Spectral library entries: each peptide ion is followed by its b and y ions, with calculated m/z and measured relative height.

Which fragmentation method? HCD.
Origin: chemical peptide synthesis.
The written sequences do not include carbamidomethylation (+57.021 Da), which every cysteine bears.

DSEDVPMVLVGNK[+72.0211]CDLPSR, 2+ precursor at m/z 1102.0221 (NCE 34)
175.119 | 100 y1
203.066 | 22 b2
332.109 | 9 b3
359.204 | 39 y3
447.136 | 37 b4
472.288 | 47 y4
546.204 | 11 b5
873.366 | 10 b8

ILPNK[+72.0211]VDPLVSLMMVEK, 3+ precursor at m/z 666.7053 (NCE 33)
147.113 | 40 y1
227.175 | 53 b2
276.155 | 17 y2
324.228 | 9 b3
375.224 | 20 y3
506.264 | 25 y4
525.290 | 18 y9++
637.305 | 38 y5
638.387 | 13 b5
737.456 | 11 b6
750.389 | 24 y6
837.421 | 85 y7
852.483 | 23 b7
936.489 | 48 y8
1049.573 | 100 y9
1062.619 | 9 b9
1146.626 | 17 y10
1261.653 | 9 y11

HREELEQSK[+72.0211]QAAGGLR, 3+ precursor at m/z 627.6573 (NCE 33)
175.119 | 26 y1
237.145 | 2 y5++
276.630 | 9 b4++
288.203 | 4 y2
294.167 | 7 b2
333.172 | 10 b5++
345.224 | 4 y3
397.693 | 20 b6++
402.246 | 35 y4
423.210 | 2 b3
436.751 | 3 y8++
461.723 | 31 b7++
473.283 | 61 y5
505.239 | 11 b8++
544.320 | 95 y6
552.253 | 17 b4
605.297 | 13 b9++
608.818 | 2 y11++
665.337 | 21 b5
669.326 | 18 b10++
672.379 | 100 y7
704.844 | 5 b11++
740.363 | 2 b12++
794.379 | 48 b6
872.495 | 23 y8
922.438 | 26 b7
959.527 | 37 y9
1009.470 | 31 b8
1087.585 | 5 y10
1209.586 | 10 b9
1216.628 | 2 y11

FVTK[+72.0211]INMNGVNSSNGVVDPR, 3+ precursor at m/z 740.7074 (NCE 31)
175.119 | 15 y1
194.103 | 1 y3++
247.144 | 8 b2
272.172 | 100 y2
321.682 | 1 y6++
348.192 | 7 b3
388.221 | 1 b6++
453.741 | 1 b7++
486.267 | 5 y4
548.308 | 11 b4
585.336 | 4 y5
600.802 | 3 y12++
642.357 | 7 y6
645.829 | 1 b11++
661.392 | 3 b5
689.345 | 3 b12++
723.344 | 21 y14++
756.400 | 5 y7
775.435 | 2 b6
836.907 | 1 y16++
843.432 | 5 y8
867.928 | 1 b16++
930.464 | 5 y9
987.489 | 1 y18++
1020.518 | 1 b8
1037.023 | 3 y19++
1044.507 | 6 y10
1077.540 | 1 b9
1143.575 | 1 y11
1200.597 | 1 y12
1578.758 | 1 b14

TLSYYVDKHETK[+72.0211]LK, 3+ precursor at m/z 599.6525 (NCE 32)
147.113 | 54 y1
215.139 | 12 b2
230.660 | 1 y3++
260.197 | 6 y2
281.184 | 6 y4++
302.171 | 3 b3
460.313 | 24 y3
465.234 | 1 b4
485.748 | 7 b8++
554.277 | 6 b9++
561.361 | 52 y4
628.298 | 5 b5
669.322 | 6 b11++
690.403 | 100 y5

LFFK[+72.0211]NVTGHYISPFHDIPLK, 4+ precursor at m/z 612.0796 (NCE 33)
147.113 | 39 y1
260.197 | 13 y2
261.160 | 48 b2
357.250 | 100 y3
361.713 | 13 y6++
408.228 | 3 b3
435.248 | 3 y7++
470.334 | 34 y4
483.774 | 21 y8++
489.598 | 4 y12+++
490.266 | 2 b8++
508.605 | 2 y13+++
527.290 | 11 y9++
542.288 | 4 y14+++
575.300 | 3 b14+++
575.310 | 3 y15+++
583.832 | 3 y10++
585.361 | 15 y5
613.325 | 4 y16+++
640.327 | 2 b10++
659.328 | 7 b16+++
665.364 | 4 y11++
680.030 | 15 y17+++
722.420 | 20 y6
729.053 | 15 y18+++
729.374 | 14 b18+++
733.893 | 11 y12++
740.385 | 4 b12++
762.404 | 12 y13++
778.076 | 2 y19+++
812.928 | 22 y14++
862.446 | 15 b14++
862.462 | 15 y15++
869.488 | 7 y7
919.483 | 40 y16++
966.541 | 36 y8
988.489 | 4 b16++
1019.541 | 19 y17++
1053.573 | 86 y9
1093.076 | 2 y18++
1093.557 | 4 b18++
1166.657 | 31 y10
1279.647 | 3 b10
1329.720 | 23 y11
1466.779 | 2 y12
1523.801 | 2 y13
1624.848 | 3 y14

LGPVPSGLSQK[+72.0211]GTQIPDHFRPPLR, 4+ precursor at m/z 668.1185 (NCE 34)
171.113 | 11 b2
175.119 | 65 y1
268.166 | 18 b3
288.203 | 3 y2
367.234 | 13 b4
459.258 | 6 y11+++
461.772 | 59 y7++
482.309 | 12 y4
519.286 | 2 y8++
567.812 | 64 y9++
568.819 | 14 b11++
608.340 | 4 b7
624.354 | 29 y10++
688.383 | 23 y11++
721.424 | 5 b8
730.055 | 3 b20+++
738.907 | 17 y12++
762.406 | 18 b21+++
767.418 | 100 y13++
768.413 | 70 y20+++
768.425 | 70 b15++
867.476 | 32 y14++
922.537 | 12 y7
931.505 | 7 y15++
936.515 | 5 b10
975.021 | 18 y16++
1031.563 | 3 y17++
1060.074 | 7 y18++
1094.579 | 4 b20++
1103.590 | 22 y19++
1134.617 | 5 y9
1136.631 | 4 b11
1152.116 | 5 y20++

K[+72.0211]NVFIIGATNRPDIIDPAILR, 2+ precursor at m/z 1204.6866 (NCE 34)
175.119 | 13 y1
288.203 | 1 y2
315.166 | 8 b2
401.287 | 1 y3
414.235 | 10 b3
561.303 | 3 b4
569.377 | 100 y5
674.387 | 2 b5
684.404 | 1 y6
811.455 | 1 y15++
910.572 | 6 y8
1122.652 | 2 y10
1286.722 | 1 b11
1498.801 | 9 b13
1839.996 | 26 b16

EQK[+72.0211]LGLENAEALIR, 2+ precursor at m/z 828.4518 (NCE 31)
175.119 | 98 y1
258.108 | 24 b2
288.203 | 37 y2
401.287 | 14 y3
458.225 | 62 b3
472.324 | 28 y4
571.309 | 25 b4
599.843 | 11 y11++
601.367 | 16 y5
628.312 | 4 b11++
672.404 | 9 y6
741.396 | 1 b13++
741.414 | 1 b6
786.447 | 47 y7
915.489 | 75 y8
1028.573 | 17 y9
1085.595 | 100 y10
1198.679 | 61 y11
1398.795 | 17 y12

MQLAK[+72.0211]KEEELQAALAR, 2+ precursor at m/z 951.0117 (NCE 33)
175.119 | 23 y1
246.156 | 9 y2
260.106 | 55 b2
359.240 | 7 y3
373.190 | 38 b3
430.277 | 8 y4
444.228 | 11 b4
501.314 | 13 y5
629.373 | 10 y6
644.344 | 5 b5
729.402 | 13 y12++
742.457 | 16 y7
764.920 | 14 y13++
821.462 | 11 y14++
871.500 | 14 y8
885.491 | 5 y15++
901.481 | 10 b7
1000.542 | 32 y9
1129.585 | 100 y10
1159.566 | 3 b9
1257.680 | 73 y11
1457.796 | 35 y12
1528.833 | 37 y13
1542.783 | 3 b13
1641.917 | 16 y14